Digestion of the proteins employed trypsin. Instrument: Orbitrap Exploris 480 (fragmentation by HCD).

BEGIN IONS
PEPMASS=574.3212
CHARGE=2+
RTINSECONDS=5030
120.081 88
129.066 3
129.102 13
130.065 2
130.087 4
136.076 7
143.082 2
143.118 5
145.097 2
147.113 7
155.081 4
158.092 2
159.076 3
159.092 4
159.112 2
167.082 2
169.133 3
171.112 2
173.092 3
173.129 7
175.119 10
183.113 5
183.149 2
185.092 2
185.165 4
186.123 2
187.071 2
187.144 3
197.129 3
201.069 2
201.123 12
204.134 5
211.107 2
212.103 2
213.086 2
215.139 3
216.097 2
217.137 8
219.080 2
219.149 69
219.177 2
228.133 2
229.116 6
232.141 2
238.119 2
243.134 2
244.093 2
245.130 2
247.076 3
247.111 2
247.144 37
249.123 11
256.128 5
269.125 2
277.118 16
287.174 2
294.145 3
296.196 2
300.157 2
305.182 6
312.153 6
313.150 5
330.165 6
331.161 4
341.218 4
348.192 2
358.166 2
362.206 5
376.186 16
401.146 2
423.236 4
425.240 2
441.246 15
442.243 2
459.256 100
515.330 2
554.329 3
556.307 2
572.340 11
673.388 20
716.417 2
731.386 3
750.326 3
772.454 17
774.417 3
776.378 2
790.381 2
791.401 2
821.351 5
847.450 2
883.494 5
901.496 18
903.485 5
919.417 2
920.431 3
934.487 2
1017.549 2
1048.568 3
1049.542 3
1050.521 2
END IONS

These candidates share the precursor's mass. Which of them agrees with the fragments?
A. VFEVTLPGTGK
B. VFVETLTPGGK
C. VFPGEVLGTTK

A, namely VFEVTLPGTGK.

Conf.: firm
What each peak is: 147.113 (y1), 204.134 (y2), 305.182 (y3), 362.206 (y4), 459.256 (y5), 572.340 (y6), 673.388 (y7), 772.454 (y8), 901.496 (y9), 1048.568 (y10), 247.144 (b2), 376.186 (b3), 129.102 (y1-18), 130.087 (y1-17), 186.123 (y2-18), 287.174 (y3-18), 441.246 (y5-18), 554.329 (y6-18), 883.494 (y9-18), 442.243 (y9-18^2), 219.149 (a2), 348.192 (a3), 155.081 (int. PG), 159.076 (int. GT), 173.129 (int. VT-28), 183.113 (int. VT-18), 187.144 (int. TL-28), 197.129 (int. TL-18), 201.123 (int. VT), 211.107 (int. EV-18), 215.139 (int. TL), 216.097 (int. GTG), 229.116 (int. EV), 238.119 (int. PGT-18), 249.123 (int. FE-28), 256.128 (int. PGT), 277.118 (int. FE), 312.153 (int. EVT-18), 313.150 (int. PGTG), 330.165 (int. EVT), 120.081 (imm. F)